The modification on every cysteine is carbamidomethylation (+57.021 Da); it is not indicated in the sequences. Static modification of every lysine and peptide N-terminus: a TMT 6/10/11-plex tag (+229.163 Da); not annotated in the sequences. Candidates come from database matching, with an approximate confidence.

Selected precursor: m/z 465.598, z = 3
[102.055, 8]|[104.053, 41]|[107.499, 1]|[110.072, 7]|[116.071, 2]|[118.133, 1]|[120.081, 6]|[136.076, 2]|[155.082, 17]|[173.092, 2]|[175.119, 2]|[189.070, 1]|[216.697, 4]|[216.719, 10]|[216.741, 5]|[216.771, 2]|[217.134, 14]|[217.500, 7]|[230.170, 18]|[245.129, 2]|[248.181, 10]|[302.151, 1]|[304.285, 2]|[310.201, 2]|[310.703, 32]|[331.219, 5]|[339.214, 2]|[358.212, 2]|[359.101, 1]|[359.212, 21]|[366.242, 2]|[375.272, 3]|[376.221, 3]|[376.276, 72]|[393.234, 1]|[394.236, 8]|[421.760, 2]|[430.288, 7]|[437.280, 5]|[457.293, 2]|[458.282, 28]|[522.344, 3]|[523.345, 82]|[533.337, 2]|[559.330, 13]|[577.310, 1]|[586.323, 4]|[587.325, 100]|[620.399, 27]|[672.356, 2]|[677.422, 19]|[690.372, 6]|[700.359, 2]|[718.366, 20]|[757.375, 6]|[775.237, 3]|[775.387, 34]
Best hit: EVEMGPFK
Conf.: confident
Mods: only the fixed ones | Theoretical neutral mass: 1393.7681 Da | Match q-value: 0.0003 | Measured neutral mass: 1393.772 Da | Stretches of unproven order: none
Fragment assignments:
376.276  y1
523.345  y2
620.399  y3
310.703  y3 2+
677.422  y4
339.214  y4 2+
359.212  b1
458.282  b2
587.325  b3
718.366  b4
775.387  b5
700.359  b4-H2O
757.375  b5-H2O
331.219  a1
430.288  a2
559.330  a3
690.372  a4
155.082  internal GP
189.070  internal MG
217.134  internal PF-CO
245.129  internal PF
302.151  internal GPF
102.055  imm. E
104.053  imm. M
120.081  imm. F
230.170  cleaved tag

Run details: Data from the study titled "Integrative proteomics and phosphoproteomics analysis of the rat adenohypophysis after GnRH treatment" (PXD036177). The origin of the sample is Rattus norvegicus. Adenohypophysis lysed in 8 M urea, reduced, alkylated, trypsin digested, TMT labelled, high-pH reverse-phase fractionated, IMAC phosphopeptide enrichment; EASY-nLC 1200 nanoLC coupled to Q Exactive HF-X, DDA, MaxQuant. The sample: material: adenohypophysis; multiplexed conditions: negative control and GnRH (gonadorelin) treated. Protease for the digest: trypsin. How were the ions fragmented? By HCD.